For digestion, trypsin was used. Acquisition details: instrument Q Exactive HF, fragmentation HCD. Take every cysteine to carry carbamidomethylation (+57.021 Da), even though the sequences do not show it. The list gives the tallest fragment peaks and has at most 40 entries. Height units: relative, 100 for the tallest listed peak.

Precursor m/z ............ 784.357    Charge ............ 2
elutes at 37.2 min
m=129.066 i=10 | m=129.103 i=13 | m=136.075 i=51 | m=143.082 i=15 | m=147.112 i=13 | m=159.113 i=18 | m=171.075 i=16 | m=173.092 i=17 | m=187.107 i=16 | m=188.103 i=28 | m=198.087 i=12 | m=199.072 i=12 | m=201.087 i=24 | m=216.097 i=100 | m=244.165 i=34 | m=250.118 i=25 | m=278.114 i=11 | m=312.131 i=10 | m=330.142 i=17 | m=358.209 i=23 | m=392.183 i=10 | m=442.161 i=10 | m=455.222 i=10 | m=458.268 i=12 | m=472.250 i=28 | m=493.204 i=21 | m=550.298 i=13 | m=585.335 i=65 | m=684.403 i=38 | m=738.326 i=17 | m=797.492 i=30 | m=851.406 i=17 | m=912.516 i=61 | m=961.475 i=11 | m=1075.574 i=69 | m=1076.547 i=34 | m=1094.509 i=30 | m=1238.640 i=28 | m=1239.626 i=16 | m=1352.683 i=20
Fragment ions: immonium Y 136.075, b2 201.087, a2 173.092, y1-H2O 129.103, y1 147.112, y4 550.298, y7 961.475
Proposed sequence: AEAGYDYTFFQQK (0.90)
Formula: C73H98N16O23; Calculated monoisotopic mass: 1566.6991 Da; Stretches of unproven order: A1-E2, A3-D6, Y7-F9, F10-Q12